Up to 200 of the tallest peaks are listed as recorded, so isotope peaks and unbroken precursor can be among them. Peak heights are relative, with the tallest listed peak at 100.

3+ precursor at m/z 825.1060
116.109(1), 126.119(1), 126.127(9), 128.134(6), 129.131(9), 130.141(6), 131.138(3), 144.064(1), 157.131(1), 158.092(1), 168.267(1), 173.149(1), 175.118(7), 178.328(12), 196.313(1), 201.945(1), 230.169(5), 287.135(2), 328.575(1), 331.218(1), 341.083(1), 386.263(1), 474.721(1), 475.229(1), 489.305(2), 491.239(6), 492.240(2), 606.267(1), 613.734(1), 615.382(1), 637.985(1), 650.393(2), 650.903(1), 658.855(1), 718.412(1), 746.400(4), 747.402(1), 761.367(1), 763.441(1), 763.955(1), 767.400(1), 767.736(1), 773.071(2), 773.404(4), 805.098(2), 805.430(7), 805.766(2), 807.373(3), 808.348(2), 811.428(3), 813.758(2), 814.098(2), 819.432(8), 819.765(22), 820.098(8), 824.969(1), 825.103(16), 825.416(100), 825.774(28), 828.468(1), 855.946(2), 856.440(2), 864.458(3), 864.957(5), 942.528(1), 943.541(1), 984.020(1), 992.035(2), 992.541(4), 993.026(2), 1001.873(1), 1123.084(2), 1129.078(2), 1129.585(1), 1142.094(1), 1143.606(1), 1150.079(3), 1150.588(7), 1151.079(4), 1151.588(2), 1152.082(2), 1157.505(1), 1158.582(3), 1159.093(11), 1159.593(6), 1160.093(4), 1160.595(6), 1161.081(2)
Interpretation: MK[+229.1629]QEPVK[+229.1629]PEEGRDMANR (99%)
Calculated monoisotopic mass: 2472.2983 Da | Mass error: -0.9 ppm | Bonds covered: 8 of 16 | Taxon: Homo sapiens | Observed mass: 2472.296 Da
Annotation:
126.119 tag reporter
126.127 tag reporter
128.134 tag reporter
129.131 tag reporter
130.141 tag reporter
131.138 tag reporter
158.092 y1-NH3
175.118 y1
230.169 tag ion
474.721 y8 2+
489.305 b2
491.239 y4
492.240 y4 M+1
606.267 y5
650.393 b7 2+
718.412 a4
746.400 b4
747.402 b4 M+1
763.441 b9 2+
819.432 precursor-NH3 3+
819.765 precursor-NH3 3+ M+1
820.098 precursor-NH3 3+ M+2
825.103 precursor 3+
855.946 y13-NH3 2+
864.458 y13 2+
864.957 y13 2+ M+1
942.528 b6
984.020 y15-H2O 2+
992.035 b13 2+
992.541 b13 2+ M+1
1150.079 b16 2+
1150.588 b16 2+ M+1
1157.505 y10-NH3

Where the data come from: Source species: Homo sapiens. The sample: material: cultured cells. Peptides were generated by digestion with trypsin. Instrument used: Orbitrap Fusion Lumos. Fragmentation used: HCD.